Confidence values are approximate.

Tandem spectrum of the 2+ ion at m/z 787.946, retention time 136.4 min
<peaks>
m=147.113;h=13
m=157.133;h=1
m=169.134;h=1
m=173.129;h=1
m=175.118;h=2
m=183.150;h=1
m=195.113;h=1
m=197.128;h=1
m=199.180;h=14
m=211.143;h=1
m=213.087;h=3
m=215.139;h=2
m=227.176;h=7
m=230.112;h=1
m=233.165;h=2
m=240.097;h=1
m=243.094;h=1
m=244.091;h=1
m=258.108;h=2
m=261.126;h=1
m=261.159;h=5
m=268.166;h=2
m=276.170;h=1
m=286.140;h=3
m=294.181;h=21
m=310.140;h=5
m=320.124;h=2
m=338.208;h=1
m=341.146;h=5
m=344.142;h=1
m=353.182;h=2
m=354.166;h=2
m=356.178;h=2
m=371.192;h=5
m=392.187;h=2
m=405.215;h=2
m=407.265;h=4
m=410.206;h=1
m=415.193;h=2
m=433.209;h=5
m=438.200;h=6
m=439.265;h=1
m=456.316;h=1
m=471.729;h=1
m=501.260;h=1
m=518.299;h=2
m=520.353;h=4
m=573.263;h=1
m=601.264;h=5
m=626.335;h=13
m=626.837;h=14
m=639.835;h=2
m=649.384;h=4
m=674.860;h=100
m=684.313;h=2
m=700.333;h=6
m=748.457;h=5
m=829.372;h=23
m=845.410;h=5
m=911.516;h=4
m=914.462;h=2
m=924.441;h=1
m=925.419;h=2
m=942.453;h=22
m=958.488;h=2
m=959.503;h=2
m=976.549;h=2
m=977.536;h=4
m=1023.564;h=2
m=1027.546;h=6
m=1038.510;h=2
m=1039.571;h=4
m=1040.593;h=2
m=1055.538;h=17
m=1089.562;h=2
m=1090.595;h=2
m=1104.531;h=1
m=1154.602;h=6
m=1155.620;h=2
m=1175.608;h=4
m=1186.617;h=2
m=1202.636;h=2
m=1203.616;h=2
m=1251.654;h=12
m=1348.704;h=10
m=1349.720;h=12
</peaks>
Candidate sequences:
1) ILPPDQYVELLFK (99%)
Formula: C77H119N15O20; Matched intensity: 66%; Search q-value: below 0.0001; Order not shown by the fragments: none
Peak labels:
ion	m/z
y1	147.113
y2	294.181
y3	407.265
y4	520.353
y5	649.384
y6	748.457
y7	911.516
y8	1039.571
y9	1154.602
y10	1251.654
y10²⁺	626.335
y11	1348.704
y11²⁺	674.860
b2	227.176
b9	1055.538
y2-H2O	276.170
b5-H2O	518.299
b9-NH3	1038.510
a2	199.180
a9	1027.546
internal-LP-CO	183.150
internal-PP	195.113
internal-LP	211.143
internal-PD	213.087
internal-LF-CO	233.165
internal-DQ	244.091
internal-LF	261.159
internal-PPD	310.140
internal-PDQ	341.146
internal-PPDQ	438.200
internal-PPDQY	601.264
internal-PPDQYV	700.333
y10²⁺+i	626.837

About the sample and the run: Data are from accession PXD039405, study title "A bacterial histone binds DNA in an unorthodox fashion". Conditions of this sample: organism: Bdellovibrio bacteriovorus; material: cells; extract: whole cell extract; method: Q Exactive, HCD, 120 min gradient. The protease here was trypsin. Tandem mass spectra were obtained by HCD.